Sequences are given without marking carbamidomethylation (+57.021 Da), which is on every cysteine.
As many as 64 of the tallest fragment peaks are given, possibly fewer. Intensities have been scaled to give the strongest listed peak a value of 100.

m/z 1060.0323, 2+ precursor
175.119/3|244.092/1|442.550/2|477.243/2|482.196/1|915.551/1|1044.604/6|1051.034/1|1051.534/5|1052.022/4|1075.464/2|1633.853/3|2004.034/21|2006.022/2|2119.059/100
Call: DAGLEPNQIDEILLVGGSTR + a sodium ion in place of a proton (+21.982 Da) (site open)
P(correct): 40%
Peak labels: 175.119: y1; 244.092: b3; 477.243: y5; 1044.604: y10; 1051.034: prec-H2O++; 1075.464: b10; 2004.034: y19; 2119.059: prec

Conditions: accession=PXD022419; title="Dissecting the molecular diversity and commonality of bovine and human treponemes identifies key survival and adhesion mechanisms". The sample: material: cell pellet. The protease used was trypsin. Measured on Q Exactive.